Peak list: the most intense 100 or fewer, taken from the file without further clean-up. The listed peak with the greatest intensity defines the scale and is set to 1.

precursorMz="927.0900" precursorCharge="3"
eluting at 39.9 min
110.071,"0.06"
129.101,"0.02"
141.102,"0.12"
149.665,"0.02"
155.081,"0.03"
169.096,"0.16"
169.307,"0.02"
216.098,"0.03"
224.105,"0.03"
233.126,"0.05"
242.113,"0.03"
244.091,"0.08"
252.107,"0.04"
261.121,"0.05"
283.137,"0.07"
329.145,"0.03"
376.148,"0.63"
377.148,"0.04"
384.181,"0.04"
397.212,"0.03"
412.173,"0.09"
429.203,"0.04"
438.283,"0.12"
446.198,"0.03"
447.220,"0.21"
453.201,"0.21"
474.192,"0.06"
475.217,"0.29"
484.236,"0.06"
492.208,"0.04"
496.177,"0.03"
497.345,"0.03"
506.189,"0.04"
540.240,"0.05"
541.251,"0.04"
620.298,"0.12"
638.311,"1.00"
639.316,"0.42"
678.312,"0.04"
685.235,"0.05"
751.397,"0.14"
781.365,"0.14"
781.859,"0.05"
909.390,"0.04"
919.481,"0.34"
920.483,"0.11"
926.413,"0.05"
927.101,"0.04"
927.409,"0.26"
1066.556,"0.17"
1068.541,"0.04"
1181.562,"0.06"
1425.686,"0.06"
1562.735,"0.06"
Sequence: PANEQSQDFSIHNEDFPALPGSSYK with an M+1 precursor
Confidence in the match: strong, 90%
Mods: none
Elemental formula: C122H176N32O43
Cleavages seen: 13 of 24
Taxon: Homo sapiens
Assigned peaks: 638.311 -> y6; 639.316 -> y6 13C; 919.481 -> y9; 1066.556 -> y10; 169.096 -> b2; 751.397 -> y7; 781.365 -> y14^2; 620.298 -> y6-H2O; 141.102 -> a2; 920.483 -> y9 13C; 412.173 -> b4; 244.091 -> int NE; 283.137 -> b3; 110.071 -> immonium H; 484.236 -> y4; 1181.562 -> y11; 781.859 -> y14^2 13C; 540.240 -> b5; 252.107 -> int HN; 492.208 -> int PGSSY; 506.189 -> int NEDF; 541.251 -> y5; 155.081 -> int PG; 496.177 -> int HNED; 216.098 -> int QS; 397.212 -> y3; 329.145 -> int PGSS; 242.113 -> int PGS; 129.101 -> y1-H2O

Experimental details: This sample is of Homo sapiens origin. Peptides were generated by digestion with trypsin. Fragmented using HCD.